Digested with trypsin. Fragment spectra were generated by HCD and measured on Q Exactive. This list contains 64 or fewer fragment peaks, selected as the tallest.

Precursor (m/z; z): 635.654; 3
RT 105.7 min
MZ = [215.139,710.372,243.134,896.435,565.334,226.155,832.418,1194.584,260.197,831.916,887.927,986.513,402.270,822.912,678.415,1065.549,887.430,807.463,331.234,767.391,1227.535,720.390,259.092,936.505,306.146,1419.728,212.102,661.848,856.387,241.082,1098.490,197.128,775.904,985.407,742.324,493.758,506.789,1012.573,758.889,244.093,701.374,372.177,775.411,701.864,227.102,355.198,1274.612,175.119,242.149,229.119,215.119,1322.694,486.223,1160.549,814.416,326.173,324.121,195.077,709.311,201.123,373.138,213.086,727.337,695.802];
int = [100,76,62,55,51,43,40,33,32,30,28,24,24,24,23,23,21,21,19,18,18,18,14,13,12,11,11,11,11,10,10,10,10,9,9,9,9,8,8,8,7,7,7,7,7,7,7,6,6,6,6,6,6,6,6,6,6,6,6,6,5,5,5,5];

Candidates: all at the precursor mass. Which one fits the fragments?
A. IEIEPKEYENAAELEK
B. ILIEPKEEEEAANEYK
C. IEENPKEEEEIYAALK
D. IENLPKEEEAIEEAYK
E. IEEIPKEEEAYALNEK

IEENPKEEEEIYAALK (C).

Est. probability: 0.99
Assignments: internal NP = 212.10; a2 = 215.14; internal PK = 226.16; internal EE-H2O = 241.08; b2 = 243.13; internal EN = 244.09; internal EE = 259.09; y2 = 260.20; internal YAA = 306.15; y3 = 331.23; internal PKE = 355.20; b3 = 372.18; internal EEN = 373.14; y4 = 402.27; b4 = 486.22; y5 = 565.33; y11++ = 661.85; y6 = 678.42; y12-H2O++ = 701.37; y12-NH3++ = 701.86; y12++ = 710.37; internal PKEEEE = 742.32; y13-NH3++ = 758.89; y13++ = 767.39; y7 = 807.46; y14-H2O++ = 822.91; y14++ = 831.92; y14++ isotope = 832.42; y15-H2O++ = 887.43; y15-NH3++ = 887.93; y15++ = 896.44; y8 = 936.51; y9 = 1065.55; b9 = 1098.49; y10 = 1194.58; b10 = 1227.54; y11 = 1322.69; y12 = 1419.73